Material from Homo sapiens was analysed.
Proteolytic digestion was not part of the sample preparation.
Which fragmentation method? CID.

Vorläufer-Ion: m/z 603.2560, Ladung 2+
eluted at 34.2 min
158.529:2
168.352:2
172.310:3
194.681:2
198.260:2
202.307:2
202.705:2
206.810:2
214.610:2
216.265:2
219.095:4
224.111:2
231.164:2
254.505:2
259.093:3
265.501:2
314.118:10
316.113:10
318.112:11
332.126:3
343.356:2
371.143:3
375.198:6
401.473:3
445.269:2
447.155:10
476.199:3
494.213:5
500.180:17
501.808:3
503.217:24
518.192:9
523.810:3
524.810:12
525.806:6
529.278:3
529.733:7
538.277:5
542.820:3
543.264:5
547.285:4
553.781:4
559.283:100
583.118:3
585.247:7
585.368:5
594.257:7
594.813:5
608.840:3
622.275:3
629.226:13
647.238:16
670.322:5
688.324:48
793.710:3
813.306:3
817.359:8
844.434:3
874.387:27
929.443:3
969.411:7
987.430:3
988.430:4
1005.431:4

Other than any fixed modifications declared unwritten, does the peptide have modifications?
Modifications to report: none.

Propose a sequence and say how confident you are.
  EAMGEEPSRAE | confident, 99%

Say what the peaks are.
{"219.095": "y2", "259.093": "internal EE", "314.118": "b3-H2O", "316.113": "internal GEE", "318.112": "internal MGE", "332.126": "b3", "371.143": "b4-H2O", "375.198": "y3", "447.155": "internal MGEE", "494.213": "b9²⁺", "500.180": "b5-H2O", "503.217": "y9²⁺", "518.192": "b5", "529.733": "b10²⁺", "559.283": "y5", "594.257": "p-H2O²⁺", "629.226": "b6-H2O", "647.238": "b6", "670.322": "y6-H2O", "688.324": "y6", "813.306": "b8-H2O", "817.359": "y7", "874.387": "y8", "969.411": "b9-H2O", "987.430": "b9", "1005.431": "y9"}

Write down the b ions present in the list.
b3, b5, b6, b9 and b10.